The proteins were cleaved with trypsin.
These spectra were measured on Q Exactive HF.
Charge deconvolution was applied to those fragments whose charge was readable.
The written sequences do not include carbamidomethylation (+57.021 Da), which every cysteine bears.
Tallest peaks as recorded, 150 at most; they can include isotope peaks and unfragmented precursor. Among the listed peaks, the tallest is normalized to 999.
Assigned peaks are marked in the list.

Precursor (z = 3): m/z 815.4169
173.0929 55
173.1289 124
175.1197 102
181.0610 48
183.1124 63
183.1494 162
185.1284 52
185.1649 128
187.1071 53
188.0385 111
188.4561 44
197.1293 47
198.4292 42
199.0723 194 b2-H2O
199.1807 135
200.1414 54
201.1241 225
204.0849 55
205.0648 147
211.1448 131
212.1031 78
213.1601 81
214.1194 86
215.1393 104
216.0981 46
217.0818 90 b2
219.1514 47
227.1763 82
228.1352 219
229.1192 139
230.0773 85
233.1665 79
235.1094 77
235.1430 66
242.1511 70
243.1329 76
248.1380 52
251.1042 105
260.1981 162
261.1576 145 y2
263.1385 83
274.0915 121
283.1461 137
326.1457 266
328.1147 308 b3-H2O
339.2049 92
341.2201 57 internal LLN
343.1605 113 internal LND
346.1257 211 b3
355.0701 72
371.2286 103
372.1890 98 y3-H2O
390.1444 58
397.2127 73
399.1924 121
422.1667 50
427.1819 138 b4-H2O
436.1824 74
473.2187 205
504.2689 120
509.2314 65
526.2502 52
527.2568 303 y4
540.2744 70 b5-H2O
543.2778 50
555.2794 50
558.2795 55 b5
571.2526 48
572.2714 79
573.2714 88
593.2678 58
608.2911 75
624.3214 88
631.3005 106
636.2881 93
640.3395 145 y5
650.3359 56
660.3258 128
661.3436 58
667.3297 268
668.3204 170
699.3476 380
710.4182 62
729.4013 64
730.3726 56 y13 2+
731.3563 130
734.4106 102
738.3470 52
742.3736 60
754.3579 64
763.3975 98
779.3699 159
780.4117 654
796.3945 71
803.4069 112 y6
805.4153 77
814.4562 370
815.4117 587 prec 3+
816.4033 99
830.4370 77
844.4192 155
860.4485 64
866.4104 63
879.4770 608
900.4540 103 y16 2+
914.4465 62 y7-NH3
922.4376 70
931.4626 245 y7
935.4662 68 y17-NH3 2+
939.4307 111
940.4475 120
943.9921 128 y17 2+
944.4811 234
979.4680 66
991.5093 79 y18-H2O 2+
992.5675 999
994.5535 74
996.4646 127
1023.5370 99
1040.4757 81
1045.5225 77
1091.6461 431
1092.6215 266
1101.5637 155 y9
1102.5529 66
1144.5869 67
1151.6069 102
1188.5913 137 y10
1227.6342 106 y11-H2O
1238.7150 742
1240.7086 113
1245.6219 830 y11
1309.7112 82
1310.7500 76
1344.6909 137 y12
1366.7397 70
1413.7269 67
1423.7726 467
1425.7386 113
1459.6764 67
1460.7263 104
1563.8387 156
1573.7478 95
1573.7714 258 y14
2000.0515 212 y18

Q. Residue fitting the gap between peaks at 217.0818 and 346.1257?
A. A residue mass of 129.0426, that of glutamate (E), matches the observed gap of 129.0439.

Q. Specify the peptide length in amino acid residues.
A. Number of residues: 22.

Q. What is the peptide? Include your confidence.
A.
- ESEVLSLLNDVGSGIQYLHENK | very strong